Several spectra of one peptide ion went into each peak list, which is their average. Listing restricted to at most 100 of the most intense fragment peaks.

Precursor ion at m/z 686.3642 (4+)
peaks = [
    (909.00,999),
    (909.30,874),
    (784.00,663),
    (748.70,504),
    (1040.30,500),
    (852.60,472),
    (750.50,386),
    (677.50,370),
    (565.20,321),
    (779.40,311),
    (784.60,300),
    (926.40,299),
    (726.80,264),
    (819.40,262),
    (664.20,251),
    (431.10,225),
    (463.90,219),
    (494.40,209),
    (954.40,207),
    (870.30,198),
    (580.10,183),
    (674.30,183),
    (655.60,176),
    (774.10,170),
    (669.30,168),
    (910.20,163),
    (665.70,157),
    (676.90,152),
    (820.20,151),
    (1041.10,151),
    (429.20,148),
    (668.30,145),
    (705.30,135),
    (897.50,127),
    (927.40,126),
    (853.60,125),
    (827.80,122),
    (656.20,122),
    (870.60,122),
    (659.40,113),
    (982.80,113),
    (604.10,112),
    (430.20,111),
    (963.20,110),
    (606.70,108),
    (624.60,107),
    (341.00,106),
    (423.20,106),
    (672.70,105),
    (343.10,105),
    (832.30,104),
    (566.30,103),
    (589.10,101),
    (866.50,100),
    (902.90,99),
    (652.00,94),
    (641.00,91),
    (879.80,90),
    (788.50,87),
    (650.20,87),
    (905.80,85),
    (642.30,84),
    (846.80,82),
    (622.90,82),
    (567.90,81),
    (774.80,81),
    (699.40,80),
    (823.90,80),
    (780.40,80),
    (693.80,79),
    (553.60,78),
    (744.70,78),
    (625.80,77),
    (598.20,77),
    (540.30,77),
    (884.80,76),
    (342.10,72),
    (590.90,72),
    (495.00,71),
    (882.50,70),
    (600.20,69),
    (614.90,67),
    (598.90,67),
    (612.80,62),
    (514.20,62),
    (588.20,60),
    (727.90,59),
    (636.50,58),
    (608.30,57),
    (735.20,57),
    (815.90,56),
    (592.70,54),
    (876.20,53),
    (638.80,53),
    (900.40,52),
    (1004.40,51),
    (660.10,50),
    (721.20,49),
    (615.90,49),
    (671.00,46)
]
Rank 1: VSNKYIIDATAAVNDKIFDVAAFEK (prob. 99%)
Molecular formula: C125H196N30O39
Monoisotopic mass: 2741.4276 Da
Share of listed intensity explained: 41%
Cleavages seen: 15 of 24
Residues the ladder does not order: V1-K4, Y5-I6, D8-A9, V13-D15, F23-K25
Ions assigned: 423.20 = y3 | 494.40 = y4 | 565.20 = y5 | 664.20 = y6 | 779.40 = y7 | 926.40 = y8 | 748.70 = y13^2 | 784.00 = y14^2 | 819.40 = y15^2 | 963.20 = y18^2 | 429.20 = b4 | 705.30 = b6 | 1004.40 = b9 | 624.60 = b12^2 | 788.50 = b15^2 | 852.60 = b16^2 | 909.00 = b17^2 | 982.80 = b18^2 | 1040.30 = b19^2 | 750.50 = b21^3 | 566.30 = y5 iso1 | 780.40 = y7 iso1 | 927.40 = y8 iso1

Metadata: Sample origin: Schizosaccharomyces pombe. MS/MS fragmentation: CID. Fragment tolerance: 0.5 m/z.